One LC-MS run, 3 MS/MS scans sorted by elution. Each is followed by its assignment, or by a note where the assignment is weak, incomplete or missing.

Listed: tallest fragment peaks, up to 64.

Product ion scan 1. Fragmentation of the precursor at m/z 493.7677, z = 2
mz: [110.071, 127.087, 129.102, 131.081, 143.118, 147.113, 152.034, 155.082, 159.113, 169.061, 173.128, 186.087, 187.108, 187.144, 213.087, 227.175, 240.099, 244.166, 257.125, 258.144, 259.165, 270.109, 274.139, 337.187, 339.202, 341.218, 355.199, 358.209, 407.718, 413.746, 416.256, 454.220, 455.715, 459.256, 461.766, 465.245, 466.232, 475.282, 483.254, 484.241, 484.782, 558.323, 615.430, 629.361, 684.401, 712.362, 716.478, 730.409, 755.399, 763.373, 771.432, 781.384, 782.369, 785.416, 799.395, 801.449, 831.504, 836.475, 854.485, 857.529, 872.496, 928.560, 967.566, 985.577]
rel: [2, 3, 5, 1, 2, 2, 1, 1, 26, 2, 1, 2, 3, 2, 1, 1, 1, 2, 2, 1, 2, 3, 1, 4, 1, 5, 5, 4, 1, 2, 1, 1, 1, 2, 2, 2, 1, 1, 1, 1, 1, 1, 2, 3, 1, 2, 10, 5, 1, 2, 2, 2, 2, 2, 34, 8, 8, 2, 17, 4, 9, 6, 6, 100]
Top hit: GQATAVTPNK (90%)
Ion assignments:
y1-H2O	129.102
y1	147.113
b2-NH3	169.061
b2	186.087
b3-NH3	240.099
b3	257.125
y3	358.209
y4	459.256
y5	558.323
y6	629.361
y7	730.409
y8	801.449
Further peaks fit a co-eluting peptide: GPDTKRAKL (2+, m/z 493.29): b2 155.082, b3 270.109, y5 615.430, y6 716.478, y7 831.504, b8 854.485, y8 928.560

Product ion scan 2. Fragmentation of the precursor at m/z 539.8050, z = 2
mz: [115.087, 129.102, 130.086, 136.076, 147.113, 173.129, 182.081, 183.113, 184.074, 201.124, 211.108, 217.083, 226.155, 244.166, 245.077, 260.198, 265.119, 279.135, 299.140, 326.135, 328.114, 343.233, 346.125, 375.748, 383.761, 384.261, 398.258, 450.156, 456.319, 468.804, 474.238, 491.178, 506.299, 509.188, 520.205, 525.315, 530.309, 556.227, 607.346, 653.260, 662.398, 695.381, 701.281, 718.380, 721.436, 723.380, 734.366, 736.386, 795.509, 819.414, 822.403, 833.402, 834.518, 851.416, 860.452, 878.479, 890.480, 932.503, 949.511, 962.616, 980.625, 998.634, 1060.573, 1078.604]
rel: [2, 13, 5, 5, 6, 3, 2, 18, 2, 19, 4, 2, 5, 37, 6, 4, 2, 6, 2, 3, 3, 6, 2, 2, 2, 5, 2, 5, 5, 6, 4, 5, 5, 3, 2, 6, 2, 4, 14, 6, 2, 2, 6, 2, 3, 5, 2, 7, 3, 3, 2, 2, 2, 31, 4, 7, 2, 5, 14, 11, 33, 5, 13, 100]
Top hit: no peptide assigned

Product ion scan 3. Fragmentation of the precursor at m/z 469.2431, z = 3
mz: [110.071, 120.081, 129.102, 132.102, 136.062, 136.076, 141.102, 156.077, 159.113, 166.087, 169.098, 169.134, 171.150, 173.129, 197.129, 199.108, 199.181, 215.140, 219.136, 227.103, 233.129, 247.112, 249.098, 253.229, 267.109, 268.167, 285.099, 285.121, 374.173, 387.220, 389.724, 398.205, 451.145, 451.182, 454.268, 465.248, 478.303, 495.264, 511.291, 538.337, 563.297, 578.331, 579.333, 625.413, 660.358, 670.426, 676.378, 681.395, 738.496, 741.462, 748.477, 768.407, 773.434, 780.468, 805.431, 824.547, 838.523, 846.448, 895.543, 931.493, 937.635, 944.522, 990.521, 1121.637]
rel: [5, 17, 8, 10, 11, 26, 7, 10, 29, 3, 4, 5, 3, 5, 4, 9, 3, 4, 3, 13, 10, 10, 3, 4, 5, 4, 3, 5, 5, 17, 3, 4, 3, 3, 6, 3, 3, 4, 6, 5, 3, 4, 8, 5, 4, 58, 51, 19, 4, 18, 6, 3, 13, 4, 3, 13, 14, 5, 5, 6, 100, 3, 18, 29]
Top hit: not identified

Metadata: Sample source (organism): Homo sapiens. Experimental condition: material: primary tumor tissue (colon); clinical group: colorectal adenocarcinoma; extract: HLA class I peptides (W6/32 immunoprecipitation). Which protease was used? None; the peptides were measured undigested. Spectra from Orbitrap Ascend.